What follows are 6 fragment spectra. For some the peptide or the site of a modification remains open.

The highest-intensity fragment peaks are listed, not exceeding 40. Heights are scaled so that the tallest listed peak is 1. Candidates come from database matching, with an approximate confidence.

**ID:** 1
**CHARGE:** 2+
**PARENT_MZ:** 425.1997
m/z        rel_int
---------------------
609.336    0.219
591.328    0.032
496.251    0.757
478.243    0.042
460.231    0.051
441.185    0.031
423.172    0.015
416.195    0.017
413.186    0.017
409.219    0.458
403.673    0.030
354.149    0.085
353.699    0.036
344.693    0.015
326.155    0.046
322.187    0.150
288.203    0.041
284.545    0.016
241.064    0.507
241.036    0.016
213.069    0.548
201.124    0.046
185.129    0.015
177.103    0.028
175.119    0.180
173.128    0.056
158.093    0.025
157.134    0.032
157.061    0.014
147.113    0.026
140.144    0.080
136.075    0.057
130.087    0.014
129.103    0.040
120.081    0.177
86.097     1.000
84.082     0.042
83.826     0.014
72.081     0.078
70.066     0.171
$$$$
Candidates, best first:
1. C(+39.99)PLSSFR 90%
Marked peaks: Imm-P = 70.066, Imm-L/I = 86.097, Imm-F = 120.081, y1-NH3+ = 158.093, int LS-CO = 173.128, y1+ = 175.119, int LS = 201.124, a2+ = 213.069, b2+ = 241.064, y2+ = 322.187, a3+ = 326.155, y6-H2O++ = 344.693, y6++ = 353.699, b3+ = 354.149, y3+ = 409.219, parent-H2O++ = 416.195, b4-H2O+ = 423.172, y4-H2O+ = 478.243, y4+ = 496.251, y5-H2O+ = 591.328, y5+ = 609.336

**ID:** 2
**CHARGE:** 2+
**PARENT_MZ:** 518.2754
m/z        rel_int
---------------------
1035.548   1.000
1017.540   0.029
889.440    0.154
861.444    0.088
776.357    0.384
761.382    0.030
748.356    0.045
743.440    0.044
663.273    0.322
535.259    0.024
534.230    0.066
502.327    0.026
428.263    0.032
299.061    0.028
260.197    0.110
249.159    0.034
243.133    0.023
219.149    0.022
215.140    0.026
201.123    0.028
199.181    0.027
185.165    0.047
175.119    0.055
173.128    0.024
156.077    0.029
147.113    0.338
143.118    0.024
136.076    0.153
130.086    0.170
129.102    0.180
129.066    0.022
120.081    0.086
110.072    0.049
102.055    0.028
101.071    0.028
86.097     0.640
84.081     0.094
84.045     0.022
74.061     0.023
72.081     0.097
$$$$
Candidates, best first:
1. (+27.99)-ARYDEIIK 60%
2. something unlisted 40%
Marked peaks: Imm-E-H2O = 84.045, Imm-K-NH3 = 84.081, Imm-L/I = 86.097, Imm-E = 102.055, y1-H2O+ = 129.102, y1-NH3+ = 130.086, Imm-Y = 136.076, y1+ = 147.113, int EI-CO = 215.140, int EI = 243.133, y2+ = 260.197, y4+ = 502.327, b4+ = 534.230, b5+ = 663.273, b6+ = 776.357, a7+ = 861.444, b7+ = 889.440, parent+ = 1035.548

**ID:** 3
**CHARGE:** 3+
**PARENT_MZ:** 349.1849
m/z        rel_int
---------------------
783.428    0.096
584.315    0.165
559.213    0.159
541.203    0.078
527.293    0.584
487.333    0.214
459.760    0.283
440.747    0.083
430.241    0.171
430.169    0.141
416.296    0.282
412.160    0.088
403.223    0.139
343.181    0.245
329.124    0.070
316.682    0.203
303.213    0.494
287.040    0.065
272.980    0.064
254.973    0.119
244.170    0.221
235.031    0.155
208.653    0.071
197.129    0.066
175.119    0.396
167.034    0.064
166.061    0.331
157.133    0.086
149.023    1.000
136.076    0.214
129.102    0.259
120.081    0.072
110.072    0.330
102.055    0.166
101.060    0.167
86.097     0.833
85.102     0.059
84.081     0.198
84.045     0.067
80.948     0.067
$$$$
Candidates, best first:
1. (+27.99)-HYTEAIKR 90%
Marked peaks: Imm-E-H2O = 84.045, Imm-K-NH3 = 84.081, Imm-L/I = 86.097, Imm-E = 102.055, Imm-H = 110.072, Imm-Y = 136.076, b1+ = 166.061, y1+ = 175.119, y3++ = 208.653, y4++ = 244.170, y2+ = 303.213, b2+ = 329.124, parent-H2O+++ = 343.181, b3-H2O+ = 412.160, y3+ = 416.296, b3+ = 430.169, y7++ = 440.747, y4+ = 487.333, b4-H2O+ = 541.203, b4+ = 559.213

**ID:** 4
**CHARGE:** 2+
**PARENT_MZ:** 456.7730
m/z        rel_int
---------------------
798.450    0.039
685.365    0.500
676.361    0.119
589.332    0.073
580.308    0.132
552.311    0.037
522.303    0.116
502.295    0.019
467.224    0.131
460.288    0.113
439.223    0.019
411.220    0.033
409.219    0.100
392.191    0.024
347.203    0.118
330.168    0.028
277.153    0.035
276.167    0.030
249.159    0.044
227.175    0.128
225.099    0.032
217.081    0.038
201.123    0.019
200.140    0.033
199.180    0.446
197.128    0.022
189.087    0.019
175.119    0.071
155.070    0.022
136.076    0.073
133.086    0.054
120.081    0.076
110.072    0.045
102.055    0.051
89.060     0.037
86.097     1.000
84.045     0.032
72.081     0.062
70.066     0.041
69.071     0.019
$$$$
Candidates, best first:
1. IIYLFSR via the M+1 peak 98%
Marked peaks: Imm-L/I = 86.097, Imm-F = 120.081, Imm-Y = 136.076, y1+ = 175.119, a2+ = 199.180, b2+ = 227.175, int IY-CO = 249.159, int IY = 277.153, y3-NH3+ = 392.191, y3+ = 409.219, y4+ = 522.303, y5+ = 685.365, y6+ = 798.450

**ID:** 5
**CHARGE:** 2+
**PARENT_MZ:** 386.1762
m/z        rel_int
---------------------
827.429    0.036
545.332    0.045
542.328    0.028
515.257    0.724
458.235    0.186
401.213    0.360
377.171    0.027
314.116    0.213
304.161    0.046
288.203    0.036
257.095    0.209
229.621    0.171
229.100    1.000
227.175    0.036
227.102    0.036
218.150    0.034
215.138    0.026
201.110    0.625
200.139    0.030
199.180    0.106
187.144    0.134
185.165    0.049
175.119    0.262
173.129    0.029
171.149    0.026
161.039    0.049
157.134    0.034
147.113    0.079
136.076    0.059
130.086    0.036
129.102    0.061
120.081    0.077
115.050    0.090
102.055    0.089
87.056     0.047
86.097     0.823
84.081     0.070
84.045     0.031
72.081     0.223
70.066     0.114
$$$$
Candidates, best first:
1. C(+39.99)LGGPER 75%
2. something unlisted 25%
Marked peaks: Imm-P = 70.066, Imm-E-H2O = 84.045, Imm-L/I = 86.097, int GG-CO = 87.056, Imm-E = 102.055, int GG = 115.050, y1+ = 175.119, int PE = 227.102, a2+ = 229.100, y4++ = 229.621, b2+ = 257.095, y2+ = 304.161, b3+ = 314.116, parent-H2O++ = 377.171, y3+ = 401.213, y4+ = 458.235, y5+ = 515.257

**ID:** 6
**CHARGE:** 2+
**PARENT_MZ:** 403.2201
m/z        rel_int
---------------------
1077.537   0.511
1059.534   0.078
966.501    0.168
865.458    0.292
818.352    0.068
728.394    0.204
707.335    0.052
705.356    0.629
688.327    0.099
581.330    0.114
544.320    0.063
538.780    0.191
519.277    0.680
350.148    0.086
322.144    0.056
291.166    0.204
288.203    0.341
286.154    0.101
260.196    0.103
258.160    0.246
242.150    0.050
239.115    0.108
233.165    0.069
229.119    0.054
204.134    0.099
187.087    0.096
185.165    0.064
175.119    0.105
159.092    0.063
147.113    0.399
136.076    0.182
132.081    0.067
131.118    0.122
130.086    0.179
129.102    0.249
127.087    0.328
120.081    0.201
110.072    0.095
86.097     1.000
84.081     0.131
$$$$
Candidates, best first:
1. VWDLSGK via the M+1 peak 90%
Marked peaks: Imm-K-NH3 = 84.081, Imm-L/I = 86.097, y1-H2O+ = 129.102, y1-NH3+ = 130.086, y1+ = 147.113, Imm-W = 159.092, y2+ = 204.134, int DL = 229.119, a2+ = 258.160, b2+ = 286.154, y3+ = 291.166, y5+ = 519.277, y6-NH3+ = 688.327, y6+ = 705.356

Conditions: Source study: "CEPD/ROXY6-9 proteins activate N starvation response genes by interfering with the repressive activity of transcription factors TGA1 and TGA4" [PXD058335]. Sample species: Arabidopsis thaliana. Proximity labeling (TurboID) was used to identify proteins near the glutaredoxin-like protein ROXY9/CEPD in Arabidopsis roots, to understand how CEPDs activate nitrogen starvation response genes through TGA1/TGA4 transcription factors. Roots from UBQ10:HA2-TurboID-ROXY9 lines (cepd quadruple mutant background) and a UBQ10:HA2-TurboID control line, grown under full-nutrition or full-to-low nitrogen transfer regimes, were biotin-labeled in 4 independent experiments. Digestion: trypsin. The measurements were made on Q Exactive HF. Fragment peaks have been charge-reduced to 1+ wherever their charge could be determined.